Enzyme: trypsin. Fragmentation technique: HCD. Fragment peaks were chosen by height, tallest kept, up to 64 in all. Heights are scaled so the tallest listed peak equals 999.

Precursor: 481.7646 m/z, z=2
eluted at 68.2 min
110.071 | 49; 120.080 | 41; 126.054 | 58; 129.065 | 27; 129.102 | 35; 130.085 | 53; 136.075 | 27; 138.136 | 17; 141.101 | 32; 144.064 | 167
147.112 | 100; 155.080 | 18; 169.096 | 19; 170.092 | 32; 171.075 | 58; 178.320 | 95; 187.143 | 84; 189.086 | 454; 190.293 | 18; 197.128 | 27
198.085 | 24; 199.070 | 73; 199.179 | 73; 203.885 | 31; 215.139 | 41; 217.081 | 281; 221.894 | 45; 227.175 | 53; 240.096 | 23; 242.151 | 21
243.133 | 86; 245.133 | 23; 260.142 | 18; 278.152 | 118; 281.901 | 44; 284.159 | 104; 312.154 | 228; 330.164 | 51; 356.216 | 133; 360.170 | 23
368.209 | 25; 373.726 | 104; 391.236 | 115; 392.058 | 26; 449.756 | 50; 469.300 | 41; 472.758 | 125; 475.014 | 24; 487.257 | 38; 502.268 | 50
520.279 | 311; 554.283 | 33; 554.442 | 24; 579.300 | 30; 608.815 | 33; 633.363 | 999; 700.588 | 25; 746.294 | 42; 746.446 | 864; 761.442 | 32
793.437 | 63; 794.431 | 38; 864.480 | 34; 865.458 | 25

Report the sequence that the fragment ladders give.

Charge 2+ and m/z 481.7646 put the neutral mass of the precursor at 961.515 Da.

y series, read from the C-terminus, starting from water plus a proton (19.018):
y1 147.112: +128.094 = K
y2 278.152: +131.040 = M
y3 391.236: +113.084 = L/I
y4 520.279: +129.043 = E
y5 633.363: +113.084 = L/I
y6 746.446: +113.083 = L/I
Gap from the last y ion to MH+: 216.08 = a gap consistent with D + T, or E + S

b ions, from the N-terminus, starting at a proton (1.007):
b2 217.081: +216.074 = a gap consistent with D + T, or E + S
b3 330.164: +113.083 = L/I

Reading, N- to C-terminus: [216.074 Da]LLELMK (unresolved stretches are given as masses). L = Leu or Ile.

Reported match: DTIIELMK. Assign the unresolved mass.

DT accounts for the 216.074 gap (calc. 216.075).
Calculated mass 961.515 Da; observed 961.515 Da.

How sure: 0.99
Fragment assignments: 129.10: y1-H2O+ | 130.09: y1-NH3+ | 147.11: y1+ | 187.14: internal TI-CO | 189.09: a2+ | 197.13: internal TI-H2O | 199.07: b2-H2O+ | 199.18: internal II-CO | 215.14: internal TI | 217.08: b2+ | 227.18: internal II | 243.13: internal IE | 245.13: internal LM | 260.14: y2-H2O+ | 278.15: y2+ | 312.15: b3-H2O+ | 330.16: b3+ | 356.22: internal IIE | 373.73: y6++ | 391.24: y3+ | 469.30: internal IIEL | 472.76: precursor-H2O++ | 487.26: internal IELM | 502.27: y4-H2O+ | 520.28: y4+ | 554.28: b5-H2O+ | 633.36: y5+ | 746.45: y6+